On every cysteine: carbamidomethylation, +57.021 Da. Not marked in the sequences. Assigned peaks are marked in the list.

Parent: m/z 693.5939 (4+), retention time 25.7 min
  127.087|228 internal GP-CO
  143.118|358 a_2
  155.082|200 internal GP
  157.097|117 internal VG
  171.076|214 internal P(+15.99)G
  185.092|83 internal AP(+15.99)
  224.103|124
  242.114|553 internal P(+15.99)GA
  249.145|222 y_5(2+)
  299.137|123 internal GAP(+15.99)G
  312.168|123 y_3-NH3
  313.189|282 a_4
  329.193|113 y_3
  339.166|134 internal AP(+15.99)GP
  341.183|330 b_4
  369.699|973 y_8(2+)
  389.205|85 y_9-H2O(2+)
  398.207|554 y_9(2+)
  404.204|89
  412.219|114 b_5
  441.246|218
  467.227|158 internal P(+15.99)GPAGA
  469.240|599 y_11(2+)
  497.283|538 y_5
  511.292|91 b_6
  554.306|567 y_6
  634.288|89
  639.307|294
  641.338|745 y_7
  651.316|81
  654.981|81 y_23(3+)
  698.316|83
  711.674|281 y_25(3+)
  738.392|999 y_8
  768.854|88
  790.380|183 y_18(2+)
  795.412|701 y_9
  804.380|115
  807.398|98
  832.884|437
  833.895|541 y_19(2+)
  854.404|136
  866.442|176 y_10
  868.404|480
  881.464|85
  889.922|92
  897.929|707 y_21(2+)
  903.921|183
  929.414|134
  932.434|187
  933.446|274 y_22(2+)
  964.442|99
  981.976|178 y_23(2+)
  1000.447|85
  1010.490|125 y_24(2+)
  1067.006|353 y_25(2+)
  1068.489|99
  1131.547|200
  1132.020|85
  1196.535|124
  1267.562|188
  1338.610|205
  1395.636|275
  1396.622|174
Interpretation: GIP(+15.99)GAVGAP(+15.99)GPAGASGDRGEAGAAGPSGPAGPR (confidence 70%) / something else (confidence 30%)

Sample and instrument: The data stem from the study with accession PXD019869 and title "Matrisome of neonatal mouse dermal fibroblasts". The specimen is from Mus musculus. Experimental condition: material: extracellular matrix deposited by neonatal dermal fibroblasts; genotype: wild type; extract: decellularized matrix, urea solubilized, deglycosylated, Lys-C/trypsin digest. Enzymatic digestion was performed using trypsin. Mass spectrometer: LTQ Orbitrap Velos.